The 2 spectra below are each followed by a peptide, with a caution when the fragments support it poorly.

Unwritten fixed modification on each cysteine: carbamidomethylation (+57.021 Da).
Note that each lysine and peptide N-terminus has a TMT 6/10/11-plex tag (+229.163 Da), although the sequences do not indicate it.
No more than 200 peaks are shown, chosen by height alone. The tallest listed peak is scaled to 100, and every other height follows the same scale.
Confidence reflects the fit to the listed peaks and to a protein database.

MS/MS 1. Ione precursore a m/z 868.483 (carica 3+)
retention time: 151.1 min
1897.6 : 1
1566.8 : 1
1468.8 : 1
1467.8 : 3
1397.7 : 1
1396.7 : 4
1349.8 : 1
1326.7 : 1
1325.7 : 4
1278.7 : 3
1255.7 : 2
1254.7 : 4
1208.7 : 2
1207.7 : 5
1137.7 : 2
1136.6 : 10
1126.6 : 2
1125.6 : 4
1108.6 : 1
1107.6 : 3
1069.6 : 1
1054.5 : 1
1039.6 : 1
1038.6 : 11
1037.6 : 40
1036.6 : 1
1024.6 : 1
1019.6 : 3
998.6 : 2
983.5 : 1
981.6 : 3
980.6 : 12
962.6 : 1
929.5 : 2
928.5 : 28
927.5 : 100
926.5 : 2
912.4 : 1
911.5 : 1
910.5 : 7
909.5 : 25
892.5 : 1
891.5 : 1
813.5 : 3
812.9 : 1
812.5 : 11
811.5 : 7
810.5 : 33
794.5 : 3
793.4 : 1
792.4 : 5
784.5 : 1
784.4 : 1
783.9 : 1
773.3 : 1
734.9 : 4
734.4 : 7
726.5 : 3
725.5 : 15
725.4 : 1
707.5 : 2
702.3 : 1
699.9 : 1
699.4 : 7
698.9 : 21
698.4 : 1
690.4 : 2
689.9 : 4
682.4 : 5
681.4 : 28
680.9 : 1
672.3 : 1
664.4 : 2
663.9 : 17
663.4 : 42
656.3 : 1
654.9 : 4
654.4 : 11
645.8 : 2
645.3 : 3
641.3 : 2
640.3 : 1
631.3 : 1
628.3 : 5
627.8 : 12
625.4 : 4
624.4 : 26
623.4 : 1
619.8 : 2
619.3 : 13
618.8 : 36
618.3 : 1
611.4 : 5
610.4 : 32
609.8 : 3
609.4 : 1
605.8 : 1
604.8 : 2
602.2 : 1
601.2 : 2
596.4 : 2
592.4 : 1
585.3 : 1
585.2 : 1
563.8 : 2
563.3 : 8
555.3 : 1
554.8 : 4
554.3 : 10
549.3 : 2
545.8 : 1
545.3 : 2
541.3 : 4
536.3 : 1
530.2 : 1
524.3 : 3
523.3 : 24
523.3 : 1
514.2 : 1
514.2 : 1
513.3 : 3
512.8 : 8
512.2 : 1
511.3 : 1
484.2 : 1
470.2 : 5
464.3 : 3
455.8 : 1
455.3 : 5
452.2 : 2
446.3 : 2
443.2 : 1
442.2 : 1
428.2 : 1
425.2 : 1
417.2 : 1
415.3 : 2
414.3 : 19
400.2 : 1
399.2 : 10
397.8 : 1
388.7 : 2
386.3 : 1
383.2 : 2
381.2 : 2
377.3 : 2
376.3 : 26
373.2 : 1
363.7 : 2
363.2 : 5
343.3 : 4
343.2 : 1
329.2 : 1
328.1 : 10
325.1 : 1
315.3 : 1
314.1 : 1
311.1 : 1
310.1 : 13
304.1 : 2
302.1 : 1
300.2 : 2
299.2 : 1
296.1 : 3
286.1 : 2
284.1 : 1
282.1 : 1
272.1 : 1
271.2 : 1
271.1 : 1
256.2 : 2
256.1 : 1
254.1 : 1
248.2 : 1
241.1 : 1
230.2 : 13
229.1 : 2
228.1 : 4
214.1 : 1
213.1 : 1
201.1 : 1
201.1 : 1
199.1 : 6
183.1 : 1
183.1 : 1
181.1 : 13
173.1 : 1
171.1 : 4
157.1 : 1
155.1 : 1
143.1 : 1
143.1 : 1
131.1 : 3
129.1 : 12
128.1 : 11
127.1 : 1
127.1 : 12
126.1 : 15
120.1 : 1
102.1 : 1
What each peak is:
363.2: b4^2
376.3: y1
377.3: y1 iso1
399.2: y4^2
470.2: b6^2
523.3: y2
524.3: y2 iso1
554.3: b8^2
596.4: b3
609.8: b9-H2O^2
618.8: b9^2
663.9: y15-H2O^3
707.5: b4-H2O
725.5: b4
726.5: b4 iso1
810.5: a5
980.6: y6
981.6: y6 iso1
1019.6: b7-NH3
1107.6: b8
1108.6: b8 iso1
Leading candidate: RLPELTPAERDDLACIM[Oxidation]K isolated at M+1 (tentative)
Precursor neutral mass: 2602.427 Da (M+1 peak)

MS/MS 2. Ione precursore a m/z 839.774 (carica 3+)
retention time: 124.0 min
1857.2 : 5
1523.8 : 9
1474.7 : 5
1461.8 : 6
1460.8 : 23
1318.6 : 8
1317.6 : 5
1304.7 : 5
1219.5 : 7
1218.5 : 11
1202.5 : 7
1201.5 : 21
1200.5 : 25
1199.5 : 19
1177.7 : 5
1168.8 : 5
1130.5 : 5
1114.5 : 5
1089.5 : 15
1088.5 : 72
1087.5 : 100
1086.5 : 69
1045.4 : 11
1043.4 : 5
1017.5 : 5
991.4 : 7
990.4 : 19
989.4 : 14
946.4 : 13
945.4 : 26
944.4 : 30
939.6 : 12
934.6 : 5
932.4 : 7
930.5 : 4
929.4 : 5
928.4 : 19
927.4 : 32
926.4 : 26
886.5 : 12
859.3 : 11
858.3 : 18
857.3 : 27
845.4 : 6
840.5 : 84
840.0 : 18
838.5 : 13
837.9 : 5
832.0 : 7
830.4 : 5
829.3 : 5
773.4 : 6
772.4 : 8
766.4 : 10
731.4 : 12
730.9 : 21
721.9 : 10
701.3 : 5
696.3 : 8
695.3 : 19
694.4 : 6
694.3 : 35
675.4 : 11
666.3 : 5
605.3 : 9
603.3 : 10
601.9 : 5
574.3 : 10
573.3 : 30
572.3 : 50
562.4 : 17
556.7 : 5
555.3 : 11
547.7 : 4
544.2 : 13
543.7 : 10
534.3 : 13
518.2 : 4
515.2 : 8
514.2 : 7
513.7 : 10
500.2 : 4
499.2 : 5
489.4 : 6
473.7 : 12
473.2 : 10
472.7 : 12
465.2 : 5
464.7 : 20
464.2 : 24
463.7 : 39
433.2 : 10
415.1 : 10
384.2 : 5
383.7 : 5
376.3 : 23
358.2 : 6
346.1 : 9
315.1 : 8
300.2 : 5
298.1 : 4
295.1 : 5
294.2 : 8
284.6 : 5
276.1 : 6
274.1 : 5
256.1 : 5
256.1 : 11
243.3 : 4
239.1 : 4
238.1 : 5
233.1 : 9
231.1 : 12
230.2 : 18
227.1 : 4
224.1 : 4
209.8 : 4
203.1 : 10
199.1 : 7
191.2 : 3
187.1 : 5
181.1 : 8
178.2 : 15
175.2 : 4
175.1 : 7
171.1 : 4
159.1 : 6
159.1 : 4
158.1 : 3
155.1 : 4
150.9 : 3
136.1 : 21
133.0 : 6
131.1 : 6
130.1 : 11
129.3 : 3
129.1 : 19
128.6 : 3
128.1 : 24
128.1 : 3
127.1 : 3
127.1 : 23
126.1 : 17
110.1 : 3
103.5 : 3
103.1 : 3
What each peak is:
158.1: y1-NH3
175.1: y1
415.1: b3 or y8^2
473.2: y4
601.9: b14^2
701.3: y6
772.4: b18^2
829.3: y8
1017.5: b11
1086.5: y26^2
Leading candidate: GGAAGM[Oxidation]AGAGAGAGARGGAAAGVEARAR isolated at M+3 (doubtful) / ESQRERDSAEVGEGNPAPK isolated at M+3 (doubtful)
Precursor neutral mass: 2516.300 Da (M+3 peak)

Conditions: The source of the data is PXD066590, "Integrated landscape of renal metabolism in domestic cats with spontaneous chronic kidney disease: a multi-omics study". Species of origin: Felis catus. Tissue bead-beaten in RIPA, spiked with beta-lactoglobulin, reduced, alkylated, acetone precipitated, trypsin/Lys-C digested, TMT 6-plex labelled, pooled, RP and SCX cleaned; nanoLC-MS/MS on Orbitrap Fusion Lumos, three injections per TMT set. Sample conditions: material: kidney cortex. Digest: trypsin. Measurements were performed with Orbitrap Fusion Lumos as the instrument. MS2 resolution: low (0.5 m/z tolerance).